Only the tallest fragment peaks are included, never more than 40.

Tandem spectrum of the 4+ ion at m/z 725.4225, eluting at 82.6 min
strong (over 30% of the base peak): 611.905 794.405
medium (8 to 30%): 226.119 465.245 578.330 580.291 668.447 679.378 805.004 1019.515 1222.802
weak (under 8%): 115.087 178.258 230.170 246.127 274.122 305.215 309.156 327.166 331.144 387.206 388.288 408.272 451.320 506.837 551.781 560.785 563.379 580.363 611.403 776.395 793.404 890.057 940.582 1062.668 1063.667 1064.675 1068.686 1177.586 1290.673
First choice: (+304.21)-C(+57.02)ITDPQTGLC(+57.02)LLPLK(+304.21)EK(+304.21)
Confidence in the match: confident, 99%
Other contenders: none
Modifications: a TMTpro tag on the N-terminus, carbamidomethylation on C1, carbamidomethylation on C10, a TMTpro tag on K15 and a TMTpro tag on K17
Elemental formula: C110[13C]21H223N25[15N]6O36S2
Precursor mass error: +2.4 ppm
From protein: Plectin (Plec, Q9QXS1)
Protein positions: 4252-4268
Taxon: Mus musculus
Precursor neutral mass: 2897.661 Da
Order taken from the database: P5-Q6, C10-L11
Peaks accounted for: {"int PQ": 226.119, "int LC(+57.02)-CO": 246.127, "int LC(+57.02)": 274.122, "intact tag": 305.215, "int PQT-H2O": 309.156, "int PQT": 327.166, "int GLC(+57.02)": 331.144, "int LC(+57.02)L": 387.206, "y(5)+++": 408.272, "y(1)": 451.320, "b(1)": 465.245, "y(3)++": 506.837, "y(4)++": 563.379, "b(2)": 578.330, "y(2)": 580.363, "y(5)++": 611.905, "y(6)++": 668.447, "b(3)": 679.378, "b(4)-H2O": 776.395, "b(4)": 794.405, "y(8)++": 805.004, "y(10)++": 890.057, "y(11)++": 940.582, "b(6)": 1019.515, "b(8)": 1177.586, "y(5)": 1222.802, "b(9)": 1290.673}

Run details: The sample is from Mus musculus. The proteins underwent trypsin digestion. Acquisition: HCD on Orbitrap Fusion Lumos.